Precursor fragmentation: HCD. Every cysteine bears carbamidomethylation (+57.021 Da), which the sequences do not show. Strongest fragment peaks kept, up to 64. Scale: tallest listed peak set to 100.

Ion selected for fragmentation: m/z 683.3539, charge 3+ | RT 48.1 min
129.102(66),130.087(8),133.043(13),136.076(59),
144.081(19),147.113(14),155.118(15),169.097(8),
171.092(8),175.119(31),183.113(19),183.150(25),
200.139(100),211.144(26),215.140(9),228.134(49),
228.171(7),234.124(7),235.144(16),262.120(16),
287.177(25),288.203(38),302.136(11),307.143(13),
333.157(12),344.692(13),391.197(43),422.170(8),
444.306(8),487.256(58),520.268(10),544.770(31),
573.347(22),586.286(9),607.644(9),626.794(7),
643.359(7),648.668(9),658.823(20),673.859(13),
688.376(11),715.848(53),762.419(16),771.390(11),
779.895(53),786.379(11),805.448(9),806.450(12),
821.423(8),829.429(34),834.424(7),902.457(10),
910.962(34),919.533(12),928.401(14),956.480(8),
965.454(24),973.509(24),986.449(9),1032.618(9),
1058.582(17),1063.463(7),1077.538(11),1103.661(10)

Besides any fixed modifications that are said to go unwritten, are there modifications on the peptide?
No modifications to list.

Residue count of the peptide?
Number of residues: 17.

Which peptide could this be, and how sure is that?
NLYVKNLDDGIDDERLR, very high

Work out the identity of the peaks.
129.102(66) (none),130.087(8) (none),133.043(13) (none),136.076(59) (imm. Y),
144.081(19) (none),147.113(14) (none),155.118(15) (none),169.097(8) (none),
171.092(8) (none),175.119(31) (y1),183.113(19) (none),183.150(25) (none),
200.139(100) (a2),211.144(26) (none),215.140(9) (none),228.134(49) (b2),
228.171(7) (internal VK),234.124(7) (none),235.144(16) (none),262.120(16) (none),
287.177(25) (y4^2),288.203(38) (y2),302.136(11) (none),307.143(13) (none),
333.157(12) (none),344.692(13) (y5^2),391.197(43) (b3),422.170(8) (none),
444.306(8) (y3),487.256(58) (y8^2),520.268(10) (none),544.770(31) (y9^2),
573.347(22) (y4),586.286(9) (none),607.644(9) (y15^3),626.794(7) (none),
643.359(7) (none),648.668(9) (none),658.823(20) (y11^2),673.859(13) (none),
688.376(11) (y5),715.848(53) (y12^2),762.419(16) (none),771.390(11) (y13-NH3^2),
779.895(53) (y13^2),786.379(11) (y6-NH3),805.448(9) (none),806.450(12) (none),
821.423(8) (none),829.429(34) (y14^2),834.424(7) (none),902.457(10) (none),
910.962(34) (y15^2),919.533(12) (none),928.401(14) (none),956.480(8) (y8-NH3),
965.454(24) (none),973.509(24) (y8),986.449(9) (none),1032.618(9) (none),
1058.582(17) (none),1063.463(7) (none),1077.538(11) (none),1103.661(10) (none)